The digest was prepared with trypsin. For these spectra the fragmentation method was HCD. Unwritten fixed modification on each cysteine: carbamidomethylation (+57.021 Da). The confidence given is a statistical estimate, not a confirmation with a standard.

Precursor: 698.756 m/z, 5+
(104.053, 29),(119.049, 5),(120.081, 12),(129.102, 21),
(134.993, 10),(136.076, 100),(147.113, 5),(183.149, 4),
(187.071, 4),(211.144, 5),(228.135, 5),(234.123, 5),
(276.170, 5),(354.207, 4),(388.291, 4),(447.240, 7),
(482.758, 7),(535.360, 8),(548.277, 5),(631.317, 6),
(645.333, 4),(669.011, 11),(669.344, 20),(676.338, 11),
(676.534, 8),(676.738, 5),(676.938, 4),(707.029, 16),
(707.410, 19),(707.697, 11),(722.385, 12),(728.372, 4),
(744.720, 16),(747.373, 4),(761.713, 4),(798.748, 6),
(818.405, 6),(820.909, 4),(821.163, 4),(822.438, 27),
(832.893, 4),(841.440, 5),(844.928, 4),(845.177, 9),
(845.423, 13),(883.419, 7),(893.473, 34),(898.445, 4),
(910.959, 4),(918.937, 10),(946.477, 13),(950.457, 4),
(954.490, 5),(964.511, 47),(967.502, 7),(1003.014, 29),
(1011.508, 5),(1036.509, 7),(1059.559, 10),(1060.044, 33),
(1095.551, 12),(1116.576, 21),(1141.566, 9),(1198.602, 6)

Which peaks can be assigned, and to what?
147.113 -> y(1) +K, 388.291 -> y(3) +KI, 535.360 -> y(4) +F, 707.410 -> y(6) +GD, 354.207 -> y(6) 2+, 822.438 -> y(7) +D, 893.473 -> y(8) +A, 447.240 -> y(8) 2+, 964.511 -> y(9) +A, 482.758 -> y(9) 2+, 1095.551 -> y(10) +M, 548.277 -> y(10) 2+, 211.144 -> b(2) +LP, 950.457 -> b(8), 967.502 -> b(16) 2+, 645.333 -> b(16) 3+, 1003.014 -> b(17) 2+ +A, 669.011 -> b(17) 3+, 1059.559 -> b(18) 2+ +I, 1116.576 -> b(19) 2+ +N, 744.720 -> b(19) 3+, 129.102 -> y(1)-H2O, 183.149 -> a(2), 187.071 -> int AD, 228.135 -> int LN, 276.170 -> int FK, 104.053 -> M immonium, 120.081 -> F immonium, 136.076 -> Y immonium, 669.344 -> b(17) 3+ M+1

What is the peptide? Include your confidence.
1) LPDGYEFKFPNRLNLEAINYMAADGDFKIK (very strong, 99%)

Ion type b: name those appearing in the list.
b2, b8, b16, b17, b18 and b19.

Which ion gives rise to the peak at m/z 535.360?
m/z 535.360 = y(4); the last 4 residues (FKIK), charge 1+.